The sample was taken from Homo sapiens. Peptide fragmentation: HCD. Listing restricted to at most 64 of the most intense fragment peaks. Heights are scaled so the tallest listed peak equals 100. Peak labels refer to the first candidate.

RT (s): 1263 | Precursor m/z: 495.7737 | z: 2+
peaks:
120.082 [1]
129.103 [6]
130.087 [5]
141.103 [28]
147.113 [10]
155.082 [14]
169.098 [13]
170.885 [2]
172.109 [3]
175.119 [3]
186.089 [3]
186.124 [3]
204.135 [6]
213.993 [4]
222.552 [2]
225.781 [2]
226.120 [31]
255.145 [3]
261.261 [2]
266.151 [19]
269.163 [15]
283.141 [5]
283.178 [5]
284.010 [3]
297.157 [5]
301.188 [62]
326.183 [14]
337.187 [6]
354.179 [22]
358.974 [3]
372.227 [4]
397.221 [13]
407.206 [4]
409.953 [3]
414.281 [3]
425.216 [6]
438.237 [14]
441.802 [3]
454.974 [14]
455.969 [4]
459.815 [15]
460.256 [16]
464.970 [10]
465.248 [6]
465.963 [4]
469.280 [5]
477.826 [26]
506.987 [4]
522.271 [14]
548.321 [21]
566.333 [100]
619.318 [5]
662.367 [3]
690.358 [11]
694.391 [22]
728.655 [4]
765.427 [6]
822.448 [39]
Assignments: 566.333 y6 | 301.188 y3 | 822.448 y10 | 226.120 b3 | 141.103 a2 | 694.391 y8 | 354.179 b5 | 266.151 internal APP | 460.256 y11 2+ | 269.163 a4 | 326.183 a5 | 522.271 b7 | 155.082 internal PG | 169.098 b2 | 397.221 a6 | 690.358 b9 | 147.113 y1 | 425.216 b6 | 204.135 y2 | 129.103 y1-H2O | 765.427 y9 | 337.187 internal APPA | 283.141 internal PGAG | 469.280 y5 | 130.087 y1-NH3 | 283.178 y3-H2O | 619.318 b8 | 297.157 b4 | 407.206 b6-H2O | 372.227 y4 | 186.124 y2-H2O | 662.367 a9 | 186.089 internal GAG
Candidates, best first:
* APGAGAPPAPGK 0.99
Protein: Serine/threonine-protein phosphatase 6 regulatory subunit 2 (PPP6R2, O75170)
Residues: 687-698
Organism: Homo sapiens
Residues the ladder does not order: none